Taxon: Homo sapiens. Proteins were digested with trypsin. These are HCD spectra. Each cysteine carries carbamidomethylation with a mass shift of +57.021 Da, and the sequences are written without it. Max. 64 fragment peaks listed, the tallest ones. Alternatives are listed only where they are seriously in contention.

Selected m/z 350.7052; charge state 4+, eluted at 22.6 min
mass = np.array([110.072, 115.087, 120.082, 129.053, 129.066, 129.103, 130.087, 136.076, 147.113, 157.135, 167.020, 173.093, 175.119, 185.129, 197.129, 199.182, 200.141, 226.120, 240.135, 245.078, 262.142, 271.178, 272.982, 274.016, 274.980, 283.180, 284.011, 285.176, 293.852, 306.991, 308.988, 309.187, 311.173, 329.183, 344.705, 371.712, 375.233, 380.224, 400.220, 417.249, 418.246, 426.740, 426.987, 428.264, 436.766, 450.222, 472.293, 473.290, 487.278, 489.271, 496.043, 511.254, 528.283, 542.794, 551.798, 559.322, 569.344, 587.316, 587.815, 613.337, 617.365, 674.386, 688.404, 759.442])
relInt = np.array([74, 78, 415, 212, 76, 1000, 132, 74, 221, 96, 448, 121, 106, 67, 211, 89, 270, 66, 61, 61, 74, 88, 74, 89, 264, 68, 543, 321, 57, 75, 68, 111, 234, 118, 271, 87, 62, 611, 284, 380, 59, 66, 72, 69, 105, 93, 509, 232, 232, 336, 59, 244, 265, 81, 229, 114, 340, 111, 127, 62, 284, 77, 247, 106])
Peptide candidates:
* KAEAQIAAKNLDK	99%
Modifications: none
Matched intensity: 43%
Bonds covered: 10 of 12
Source protein: Aspartate aminotransferase, mitochondrial (GOT2, P00505)
Position in protein: 82-94
Protein's organism: Homo sapiens
Measured neutral mass: 1398.792 Da
Fragment ions:
  129.103 y1-H2O
  130.087 y1-NH3
  147.113 y1
  200.141 b2
  262.142 y2
  271.178 int AAK
  309.187 y5 2+
  311.173 b3-H2O
  329.183 b3
  344.705 y6 2+
  371.712 y7-NH3 2+
  380.224 y7 2+
  400.220 b4
  436.766 y8 2+
  489.271 y4
  511.254 b5-NH3
  528.283 b5
  617.365 y5
  688.404 y6
  759.442 y7